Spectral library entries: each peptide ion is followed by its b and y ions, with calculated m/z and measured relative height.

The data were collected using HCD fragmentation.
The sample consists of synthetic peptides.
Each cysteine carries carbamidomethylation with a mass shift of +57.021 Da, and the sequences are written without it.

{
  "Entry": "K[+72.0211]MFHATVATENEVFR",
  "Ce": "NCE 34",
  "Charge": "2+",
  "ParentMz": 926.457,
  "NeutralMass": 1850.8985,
  "mass_to_charge": [175.119, 322.187, 332.164, 421.256, 479.232, 616.291, 664.341, 687.328, 687.344, 788.376, 793.384, 887.444, 894.432, 965.469, 1064.537, 1165.585, 1236.622, 1302.615, 1373.681, 1520.749],
  "i": [241, 48, 215, 89, 238, 180, 154, 283, 283, 95, 52, 56, 208, 482, 412, 801, 1000, 37, 385, 129],
  "annotation": ["y1", "y2", "b2", "y3", "b3", "b4", "y5", "b5", "y12 2+", "b6", "y6", "b7", "y7", "y8", "y9", "y10", "y11", "b11", "y12", "y13"]
}

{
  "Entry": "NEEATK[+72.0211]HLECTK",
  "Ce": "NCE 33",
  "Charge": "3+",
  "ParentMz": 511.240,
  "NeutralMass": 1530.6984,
  "mass_to_charge": [147.113, 244.093, 248.160, 373.135, 650.318, 787.377, 882.395],
  "i": [1000, 761, 593, 275, 103, 145, 147],
  "annotation": ["y1", "b2", "y2", "b3", "y5", "y6", "b7"]
}

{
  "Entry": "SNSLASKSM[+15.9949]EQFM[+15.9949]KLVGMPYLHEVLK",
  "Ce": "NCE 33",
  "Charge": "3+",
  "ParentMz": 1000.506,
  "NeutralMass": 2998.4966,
  "mass_to_charge": [147.113, 202.082, 260.197, 289.114, 313.187, 402.198, 473.235, 560.267, 590.269, 775.394, 801.369, 1156.578, 1714.814],
  "i": [122, 63, 43, 1000, 74, 704, 64, 132, 42, 68, 51, 402, 349],
  "annotation": ["y1", "b2", "y2", "b3", "y5 2+", "b4", "b5", "b6", "b11 2+", "b8", "b14 2+", "y19 2+", "b15"]
}

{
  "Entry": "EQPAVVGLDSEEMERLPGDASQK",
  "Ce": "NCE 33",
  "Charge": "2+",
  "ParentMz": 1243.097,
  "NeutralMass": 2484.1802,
  "mass_to_charge": [258.108, 362.203, 426.198, 433.241, 525.267, 548.267, 624.335, 702.342, 971.527, 980.968, 1030.502, 1114.547, 1576.727, 1691.754, 1861.860, 1960.928],
  "i": [496, 208, 304, 331, 168, 112, 175, 517, 162, 296, 196, 1000, 351, 316, 676, 353],
  "annotation": ["b2", "y3", "b4", "y4", "b5", "y5", "b6", "y7", "y9", "y18 2+", "y19 2+", "y21 2+", "y14", "y15", "y17", "y18"]
}

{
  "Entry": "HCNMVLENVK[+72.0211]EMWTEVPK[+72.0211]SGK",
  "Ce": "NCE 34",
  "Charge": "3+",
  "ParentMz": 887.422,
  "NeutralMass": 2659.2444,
  "mass_to_charge": [147.113, 204.134, 291.166, 491.282, 588.335, 682.332, 687.404, 782.390, 816.446, 888.945, 917.494, 1103.573, 1234.614, 1297.603, 1363.656, 1563.772],
  "i": [89, 79, 157, 59, 1000, 177, 138, 320, 90, 134, 266, 141, 48, 80, 53, 212],
  "annotation": ["y1", "y2", "y3", "y4", "y5", "y11 2+", "y6", "y12 2+", "y7", "y14 2+", "y8", "y9", "y10", "b10", "y11", "y12"]
}

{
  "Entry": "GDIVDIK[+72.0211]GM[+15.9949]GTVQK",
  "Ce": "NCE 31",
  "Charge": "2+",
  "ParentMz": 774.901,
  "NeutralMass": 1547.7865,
  "mass_to_charge": [147.113, 173.056, 275.171, 286.140, 374.240, 385.208, 407.221, 468.745, 475.287, 500.235, 509.250, 525.287, 532.309, 582.800, 613.319, 632.334, 679.344, 688.876, 736.366, 746.390, 813.435, 870.457, 936.482, 1017.492, 1049.566, 1074.514, 1164.593, 1263.661, 1274.630, 1376.745, 1491.772],
  "i": [161, 39, 163, 1000, 142, 185, 1, 56, 43, 305, 3, 90, 156, 16, 107, 29, 91, 7, 699, 3, 38, 12, 473, 17, 174, 1, 492, 89, 8, 4, 4],
  "annotation": ["y1", "b2", "y2", "b3", "y3", "b4", "b7 2+", "y8 2+", "y4", "b5", "b9 2+", "y9 2+", "y5", "y10 2+", "b6", "y11 2+", "y6", "y12 2+", "y7", "y13 2+", "b7", "b8", "y8", "b9", "y9", "b10", "y10", "y11", "b12", "y12", "y13"]
}

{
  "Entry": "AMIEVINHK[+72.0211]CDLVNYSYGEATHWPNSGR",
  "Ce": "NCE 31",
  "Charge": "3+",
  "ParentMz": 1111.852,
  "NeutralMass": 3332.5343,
  "mass_to_charge": [175.119, 203.085, 232.140, 316.169, 319.172, 427.207, 445.212, 477.731, 513.249, 530.268, 544.280, 554.795, 606.281, 657.364, 687.813, 716.347, 731.329, 771.407, 812.861, 853.406, 869.882, 908.466, 919.416, 954.454, 975.958, 1025.491, 1033.472, 1108.582, 1154.534, 1211.555, 1241.075, 1282.075, 1339.096, 1374.619, 1445.172, 1451.170, 1461.651, 1738.757],
  "i": [197, 217, 27, 84, 34, 192, 332, 13, 141, 1000, 251, 23, 213, 86, 146, 575, 126, 80, 84, 236, 120, 88, 60, 159, 117, 75, 47, 83, 29, 239, 57, 70, 339, 61, 5, 12, 103, 18],
  "annotation": ["y1", "b2", "y2", "b3", "y3", "y7 2+", "b4", "y8 2+", "y9 2+", "y5", "b5", "b9 2+", "y11 2+", "b6", "y12 2+", "y6", "y13 2+", "b7", "y14 2+", "y7", "y15 2+", "b8", "y16 2+", "y8", "y17 2+", "y9", "y18 2+", "b9", "y10", "y11", "b21 2+", "y21 2+", "y22 2+", "y12", "y24 2+", "b24 2+", "y13", "y15"]
}